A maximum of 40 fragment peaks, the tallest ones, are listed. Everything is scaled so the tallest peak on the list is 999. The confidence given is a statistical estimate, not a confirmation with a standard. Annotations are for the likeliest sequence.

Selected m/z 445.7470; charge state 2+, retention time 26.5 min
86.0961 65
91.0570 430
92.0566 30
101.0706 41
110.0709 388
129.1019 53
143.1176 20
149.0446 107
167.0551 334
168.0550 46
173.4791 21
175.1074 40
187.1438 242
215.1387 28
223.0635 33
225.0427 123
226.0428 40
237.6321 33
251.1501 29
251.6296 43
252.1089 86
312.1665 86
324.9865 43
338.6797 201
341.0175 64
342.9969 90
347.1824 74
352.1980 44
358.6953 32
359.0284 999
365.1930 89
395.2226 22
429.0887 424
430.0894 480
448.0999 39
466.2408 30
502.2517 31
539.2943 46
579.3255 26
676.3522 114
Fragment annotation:
  110.0709 immonium H
  187.1438 a2
  338.6797 y6++
  676.3522 y6
  365.1930 int. LHN
  312.1665 y3
  86.0961 immonium L/I
  539.2943 y5
  352.1980 b3
  175.1074 y2
  358.6953 b6++
  502.2517 int. HNIH
  466.2408 b4
  215.1387 b2
  579.3255 b5
  395.2226 y7++
Proposed peptide: TLHNIHGV 0.99
Mods: none | Chemical formula: C39H63N13O11 | Calculated monoisotopic mass: 889.4770 Da | Intensity explained: 29% | Cleavages seen: 6 of 7 | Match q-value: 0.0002 | Protein match: Queuine tRNA-ribosyltransferase accessory subunit 2 (QTRT2, Q9H974) | Location: 49-56 | Neutral mass: 889.479 Da | Residues the ladder does not order: G7-V8

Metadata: The sample analysed here came from Homo sapiens. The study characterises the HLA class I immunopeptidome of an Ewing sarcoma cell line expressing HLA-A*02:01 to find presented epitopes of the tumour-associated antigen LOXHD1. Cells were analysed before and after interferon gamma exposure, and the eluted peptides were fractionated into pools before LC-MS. There was no protease digestion in this experiment. Mass spectrometer Orbitrap Fusion, fragmentation HCD.